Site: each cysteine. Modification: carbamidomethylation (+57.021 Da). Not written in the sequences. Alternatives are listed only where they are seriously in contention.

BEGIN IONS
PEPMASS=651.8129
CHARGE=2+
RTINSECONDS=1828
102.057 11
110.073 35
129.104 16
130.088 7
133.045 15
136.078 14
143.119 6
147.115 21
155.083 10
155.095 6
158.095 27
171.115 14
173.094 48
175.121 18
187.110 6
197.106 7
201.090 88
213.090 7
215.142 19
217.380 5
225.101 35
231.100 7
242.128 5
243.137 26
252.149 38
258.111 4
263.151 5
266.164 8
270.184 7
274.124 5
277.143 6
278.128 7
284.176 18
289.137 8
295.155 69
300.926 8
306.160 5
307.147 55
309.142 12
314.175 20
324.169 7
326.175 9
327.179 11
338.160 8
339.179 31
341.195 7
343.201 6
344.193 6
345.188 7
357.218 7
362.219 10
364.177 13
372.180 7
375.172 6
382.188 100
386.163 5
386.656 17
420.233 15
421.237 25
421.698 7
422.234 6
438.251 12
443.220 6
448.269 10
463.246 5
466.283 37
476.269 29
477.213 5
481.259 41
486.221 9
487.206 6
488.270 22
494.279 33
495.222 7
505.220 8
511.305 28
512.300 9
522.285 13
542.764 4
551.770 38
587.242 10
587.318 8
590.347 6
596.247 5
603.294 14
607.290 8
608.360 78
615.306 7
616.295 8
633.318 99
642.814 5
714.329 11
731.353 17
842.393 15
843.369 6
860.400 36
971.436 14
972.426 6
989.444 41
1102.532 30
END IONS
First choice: AELEEQDGFHK, probability 0.99
Chemical formula: C56H83N15O21
Monoisotopic mass: 1301.5888 Da
Precursor mass error: +17.2 ppm
Share of listed intensity explained: 32%
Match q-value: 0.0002
Source protein: Regulatory protein RecX (recX, A0AAW9JYA9)
Stretches of unproven order: G8-F9
Assignments: 102.057 imm(E) | 110.073 imm(H) | 129.104 y1-H2O | 130.088 y1-NH3 | 147.115 y1 | 173.094 a2 | 201.090 b2 | 266.164 y2-H2O | 284.176 y2 | 314.175 b3 | 372.180 int ELE | 421.698 y7-H2O²⁺ | 443.220 b4 | 486.221 y8-H2O²⁺ | 488.270 y4 | 495.222 y8²⁺ | 542.764 y9-H2O²⁺ | 551.770 y9²⁺ | 603.294 y5 | 607.290 y10-H2O²⁺ | 616.295 y10²⁺ | 714.329 y6-NH3 | 731.353 y6 | 842.393 y7-H2O | 843.369 y7-NH3 | 860.400 y7 | 971.436 y8-H2O | 972.426 y8-NH3 | 989.444 y8 | 1102.532 y9

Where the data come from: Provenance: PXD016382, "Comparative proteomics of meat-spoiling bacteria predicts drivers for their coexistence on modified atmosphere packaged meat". Conditions of this sample: material: bacterial cells; medium: meat simulation medium; time: exponential growth phase. Cleaved with trypsin. Setup: Q Exactive HF-X, HCD.